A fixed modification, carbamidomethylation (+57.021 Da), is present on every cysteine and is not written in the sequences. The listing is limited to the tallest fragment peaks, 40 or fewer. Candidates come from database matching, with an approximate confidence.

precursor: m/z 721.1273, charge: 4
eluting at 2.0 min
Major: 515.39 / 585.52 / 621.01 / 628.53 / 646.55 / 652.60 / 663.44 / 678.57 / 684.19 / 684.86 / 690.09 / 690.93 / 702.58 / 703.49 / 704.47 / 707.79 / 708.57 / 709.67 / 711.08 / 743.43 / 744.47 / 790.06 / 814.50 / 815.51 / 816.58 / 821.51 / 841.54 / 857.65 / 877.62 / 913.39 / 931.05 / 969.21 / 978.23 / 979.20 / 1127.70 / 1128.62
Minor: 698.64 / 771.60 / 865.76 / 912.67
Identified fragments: [(515.39, "y5"), (628.53, "y6"), (743.43, "y7"), (814.50, "y8"), (585.52, "b12++"), (621.01, "b13++"), (678.57, "b14++"), (771.60, "b15++"), (877.62, "b17++"), (978.23, "b19++"), (1127.70, "b22++"), (969.21, "b19-H2O++"), (744.47, "y7 iso1"), (815.51, "y8 iso1")]
Ranked matches:
  TGKPVTAEAENAADWVLNSLADLPSAIK [strong, 90%]
Formula: C127H205N33O43
Calculated mass: 2880.4869 Da
Precursor mass error: -2.4 ppm
Bond coverage: 10 of 27
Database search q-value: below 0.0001
Residues the ladder does not order: T1-A12, V16-L17, N18-S19, P24-K28

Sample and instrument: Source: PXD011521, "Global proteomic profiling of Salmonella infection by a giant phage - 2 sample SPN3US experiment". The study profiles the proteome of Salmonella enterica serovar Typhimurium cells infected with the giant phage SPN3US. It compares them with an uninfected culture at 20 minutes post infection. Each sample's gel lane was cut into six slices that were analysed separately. The protease used was trypsin. The instrument used was LTQ Orbitrap Velos. Fragment tolerance: 0.5 m/z.